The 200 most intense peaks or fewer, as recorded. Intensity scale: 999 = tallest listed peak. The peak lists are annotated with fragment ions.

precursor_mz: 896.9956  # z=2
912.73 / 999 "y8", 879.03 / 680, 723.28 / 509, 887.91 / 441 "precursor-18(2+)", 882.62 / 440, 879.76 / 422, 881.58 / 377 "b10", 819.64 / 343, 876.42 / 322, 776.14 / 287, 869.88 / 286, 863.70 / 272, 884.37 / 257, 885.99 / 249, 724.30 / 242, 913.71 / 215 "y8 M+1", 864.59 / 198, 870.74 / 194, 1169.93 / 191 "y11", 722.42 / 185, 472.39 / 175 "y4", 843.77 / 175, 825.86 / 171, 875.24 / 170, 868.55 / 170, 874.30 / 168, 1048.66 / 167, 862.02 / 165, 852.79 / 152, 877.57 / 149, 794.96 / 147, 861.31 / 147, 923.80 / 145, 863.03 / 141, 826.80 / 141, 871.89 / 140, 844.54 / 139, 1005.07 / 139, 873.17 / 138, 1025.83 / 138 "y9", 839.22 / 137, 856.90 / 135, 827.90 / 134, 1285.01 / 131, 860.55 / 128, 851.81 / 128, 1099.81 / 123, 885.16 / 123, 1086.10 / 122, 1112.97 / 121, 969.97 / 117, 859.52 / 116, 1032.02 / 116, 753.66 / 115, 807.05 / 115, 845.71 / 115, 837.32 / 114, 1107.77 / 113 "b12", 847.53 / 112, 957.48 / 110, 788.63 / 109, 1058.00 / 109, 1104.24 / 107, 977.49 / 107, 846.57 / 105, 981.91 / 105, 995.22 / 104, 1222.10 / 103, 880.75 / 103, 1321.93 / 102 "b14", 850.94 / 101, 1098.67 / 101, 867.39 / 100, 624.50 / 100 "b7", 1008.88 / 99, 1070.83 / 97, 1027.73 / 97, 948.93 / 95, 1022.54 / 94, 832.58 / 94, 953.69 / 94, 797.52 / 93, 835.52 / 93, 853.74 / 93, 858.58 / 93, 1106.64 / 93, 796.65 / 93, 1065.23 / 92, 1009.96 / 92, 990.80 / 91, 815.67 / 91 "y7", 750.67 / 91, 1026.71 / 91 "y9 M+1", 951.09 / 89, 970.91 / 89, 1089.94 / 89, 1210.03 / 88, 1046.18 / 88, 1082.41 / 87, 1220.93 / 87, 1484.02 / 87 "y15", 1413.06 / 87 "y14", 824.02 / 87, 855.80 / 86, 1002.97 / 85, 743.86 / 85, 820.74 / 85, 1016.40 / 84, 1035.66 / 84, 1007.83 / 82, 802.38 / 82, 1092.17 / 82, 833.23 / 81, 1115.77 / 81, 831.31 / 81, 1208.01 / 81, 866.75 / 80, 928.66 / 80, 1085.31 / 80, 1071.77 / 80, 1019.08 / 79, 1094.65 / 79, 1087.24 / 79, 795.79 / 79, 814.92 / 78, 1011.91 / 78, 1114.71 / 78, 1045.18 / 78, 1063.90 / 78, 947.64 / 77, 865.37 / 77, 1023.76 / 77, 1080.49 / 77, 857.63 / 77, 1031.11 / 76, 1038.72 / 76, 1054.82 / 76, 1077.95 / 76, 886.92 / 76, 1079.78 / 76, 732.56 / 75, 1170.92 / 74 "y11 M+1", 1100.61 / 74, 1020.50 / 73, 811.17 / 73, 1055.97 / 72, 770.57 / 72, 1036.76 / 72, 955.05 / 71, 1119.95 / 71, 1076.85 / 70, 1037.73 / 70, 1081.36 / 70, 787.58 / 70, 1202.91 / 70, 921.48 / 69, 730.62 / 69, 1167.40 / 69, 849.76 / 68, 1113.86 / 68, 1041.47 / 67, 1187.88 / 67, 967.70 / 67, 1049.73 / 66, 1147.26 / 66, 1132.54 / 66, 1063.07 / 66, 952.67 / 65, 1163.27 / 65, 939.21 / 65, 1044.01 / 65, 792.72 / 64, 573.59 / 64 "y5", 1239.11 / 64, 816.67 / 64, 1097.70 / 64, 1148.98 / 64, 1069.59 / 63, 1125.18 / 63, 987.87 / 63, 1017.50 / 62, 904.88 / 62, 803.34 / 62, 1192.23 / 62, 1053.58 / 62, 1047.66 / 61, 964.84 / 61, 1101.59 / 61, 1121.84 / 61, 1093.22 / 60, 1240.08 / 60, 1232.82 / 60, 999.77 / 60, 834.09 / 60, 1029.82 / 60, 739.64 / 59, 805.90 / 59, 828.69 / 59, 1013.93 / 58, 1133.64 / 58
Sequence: PLVAGADGSIPELTPVTR (0.99)
Modifications: none
Formula: C79H133N21O26
Theoretical neutral mass: 1791.9731 Da
Share of listed intensity explained: 14%
Cleavages seen: 9 of 17
Protein match: Beta-glucuronidase C-terminal domain-containing protein (SELMODRAFT_105931, D8S0W9)
Organism: Selaginella moellendorffii

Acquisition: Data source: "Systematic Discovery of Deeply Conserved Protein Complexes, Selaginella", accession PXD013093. The analysed material came from Selaginella moellendorffii. Sample conditions: run type: fraction series; material: green tissue; extract: native protein extract, size exclusion chromatography; fraction: SEC fraction 26. Protease used: trypsin. Spectra from Orbitrap Fusion Lumos. Fragments were measured at unit resolution, so match them within 0.5 m/z.